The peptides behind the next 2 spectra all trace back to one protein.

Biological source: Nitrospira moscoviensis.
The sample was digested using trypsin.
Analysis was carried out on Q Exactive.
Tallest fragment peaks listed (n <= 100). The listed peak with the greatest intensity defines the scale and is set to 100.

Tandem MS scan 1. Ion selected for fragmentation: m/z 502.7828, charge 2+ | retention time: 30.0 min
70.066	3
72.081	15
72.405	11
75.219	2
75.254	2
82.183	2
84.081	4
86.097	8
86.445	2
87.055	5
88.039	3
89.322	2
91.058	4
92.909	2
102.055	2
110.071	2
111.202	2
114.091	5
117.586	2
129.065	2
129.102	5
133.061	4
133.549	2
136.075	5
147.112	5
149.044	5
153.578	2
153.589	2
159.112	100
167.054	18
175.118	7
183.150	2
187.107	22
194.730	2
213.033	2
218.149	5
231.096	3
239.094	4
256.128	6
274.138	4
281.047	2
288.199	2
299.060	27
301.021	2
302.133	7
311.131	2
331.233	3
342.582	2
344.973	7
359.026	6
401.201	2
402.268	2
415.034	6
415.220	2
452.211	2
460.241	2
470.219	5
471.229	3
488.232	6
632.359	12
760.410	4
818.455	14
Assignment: SVSVTEAIAK
Conf.: secure, 99%
Marked peaks: 147.11 [y_1]; 218.15 [y_2]; 331.23 [y_3]; 402.27 [y_4]; 632.36 [y_6]; 818.46 [y_8]; 187.11 [b_2]; 274.14 [b_3]; 129.10 [y_1-H2O]; 256.13 [b_3-H2O]; 159.11 [a_2]; 231.10 [int(TE)]; 302.13 [int(TEA)]; 401.20 [int(VTEA)]; 415.22 [int(TEAI)]; 72.08 [imm(V)]; 84.08 [imm(K-NH3)]; 86.10 [imm(L/I)]; 102.06 [imm(E)]

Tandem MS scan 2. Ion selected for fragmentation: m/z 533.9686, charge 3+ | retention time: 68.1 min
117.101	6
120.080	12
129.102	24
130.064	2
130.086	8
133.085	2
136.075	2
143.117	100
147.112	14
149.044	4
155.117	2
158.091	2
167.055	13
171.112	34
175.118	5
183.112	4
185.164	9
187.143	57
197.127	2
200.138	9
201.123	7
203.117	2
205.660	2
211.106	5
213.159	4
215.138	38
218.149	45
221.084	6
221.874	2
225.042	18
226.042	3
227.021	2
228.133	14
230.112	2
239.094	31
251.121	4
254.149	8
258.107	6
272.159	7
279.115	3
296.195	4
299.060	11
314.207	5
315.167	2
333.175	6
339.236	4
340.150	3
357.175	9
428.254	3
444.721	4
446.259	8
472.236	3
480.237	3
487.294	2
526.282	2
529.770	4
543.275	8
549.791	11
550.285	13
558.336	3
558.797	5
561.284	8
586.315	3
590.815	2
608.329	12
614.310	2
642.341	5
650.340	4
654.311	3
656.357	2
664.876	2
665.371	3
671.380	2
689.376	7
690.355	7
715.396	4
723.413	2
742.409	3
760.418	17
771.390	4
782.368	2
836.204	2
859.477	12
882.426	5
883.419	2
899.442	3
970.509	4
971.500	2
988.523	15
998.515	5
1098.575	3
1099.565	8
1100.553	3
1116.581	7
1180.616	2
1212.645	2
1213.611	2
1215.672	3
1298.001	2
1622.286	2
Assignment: AVTLVQEVAKDIDAK
Conf.: secure, 99%
Marked peaks: 147.11 [y_1]; 218.15 [y_2]; 333.18 [y_3]; 446.26 [y_4]; 561.28 [y_5]; 689.38 [y_6]; 760.42 [y_7]; 859.48 [y_8]; 988.52 [y_9]; 1116.58 [y_10]; 558.80 [y_10^2+]; 1215.67 [y_11]; 608.33 [y_11^2+]; 664.88 [y_12^2+]; 715.40 [y_13^2+]; 171.11 [b_2]; 272.16 [b_3]; 129.10 [y_1-H2O]; 130.09 [y_1-NH3]; 200.14 [y_2-H2O]; 201.12 [y_2-NH3]; 315.17 [y_3-H2O]; 428.25 [y_4-H2O]; 543.28 [y_5-H2O]; 671.38 [y_6-H2O]; 742.41 [y_7-H2O]; 970.51 [y_9-H2O]; 971.50 [y_9-NH3]; 1098.58 [y_10-H2O]; 1099.57 [y_10-NH3]; 549.79 [y_10-H2O^2+]; 550.29 [y_10-NH3^2+]; 656.36 [y_12-NH3^2+]; 254.15 [b_3-H2O]; 143.12 [a_2]; 185.16 [int(LV-CO)]; 187.14 [int(TL-CO)]; 197.13 [int(TL-H2O)]; 213.16 [int(LV)]; 215.14 [int(TL)]; 228.13 [int(VQ)]; 230.11 [int(QE-CO)]; 258.11 [int(QE)]; 296.20 [int(VTL-H2O)]; 314.21 [int(VTL)]; 357.18 [int(VQE)]; 472.24 [int(KDID)]

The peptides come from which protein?
Aspartokinase (lysC, A0A0K2GIY5).

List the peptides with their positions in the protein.
AVTLVQEVAKDIDAK (317-331), SVSVTEAIAK (332-341).

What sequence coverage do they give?
The sequence coverage is 25 of 406 residues, equal to 6%.